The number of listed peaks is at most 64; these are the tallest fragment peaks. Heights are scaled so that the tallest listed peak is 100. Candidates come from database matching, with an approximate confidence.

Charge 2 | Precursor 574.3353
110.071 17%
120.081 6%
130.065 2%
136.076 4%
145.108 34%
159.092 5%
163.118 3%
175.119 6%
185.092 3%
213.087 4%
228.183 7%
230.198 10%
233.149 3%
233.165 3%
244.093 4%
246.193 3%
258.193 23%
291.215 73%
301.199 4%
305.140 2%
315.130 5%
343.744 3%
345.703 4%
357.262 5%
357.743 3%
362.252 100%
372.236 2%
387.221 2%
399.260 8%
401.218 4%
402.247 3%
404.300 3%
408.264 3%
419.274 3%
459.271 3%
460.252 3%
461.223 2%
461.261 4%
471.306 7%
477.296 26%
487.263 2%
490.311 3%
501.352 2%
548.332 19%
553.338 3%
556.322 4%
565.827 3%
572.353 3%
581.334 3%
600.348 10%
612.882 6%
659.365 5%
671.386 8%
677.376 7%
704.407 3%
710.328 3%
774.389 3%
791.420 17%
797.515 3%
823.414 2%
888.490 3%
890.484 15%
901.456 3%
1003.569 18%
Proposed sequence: [iTRAQ4plex]-LVNEAWK[iTRAQ4plex]
Conf.: 0.90
PTMs: an iTRAQ 4-plex tag on the N-terminus and an iTRAQ 4-plex tag on K7 | Formula: C48[13C]6H86N12[15N]2O13 | Precursor mass error: -7.0 ppm | Intensity explained: 51% | Bond coverage: 6 of 6 | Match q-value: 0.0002 | From protein: Transcription factor A, mitochondrial (Tfam, P40630) | Position in protein: 183-189 | Species: Mus musculus | Observed mass: 1146.656 Da | Residues whose order the peaks leave open: none
Fragment annotation:
145.11 → intact tag
159.09 → imm. W
230.20 → a1
244.09 → int. NE
258.19 → b1
291.22 → y1
315.13 → int. NEA
357.26 → b2
471.31 → b3
477.30 → y2
548.33 → y3
565.83 → p-NH3++
572.35 → a4
600.35 → b4
659.37 → y4-H2O
671.39 → b5
677.38 → y4
774.39 → y5-NH3
791.42 → y5
890.48 → y6

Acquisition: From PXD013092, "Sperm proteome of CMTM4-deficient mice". The sample analysed here came from Mus musculus. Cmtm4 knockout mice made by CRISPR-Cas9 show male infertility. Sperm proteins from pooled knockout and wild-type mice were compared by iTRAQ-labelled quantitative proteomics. Experimental condition: material: sperm; itraq mix: Cmtm4 knockout and wild type. Protease used: trypsin. Data were collected on Q Exactive.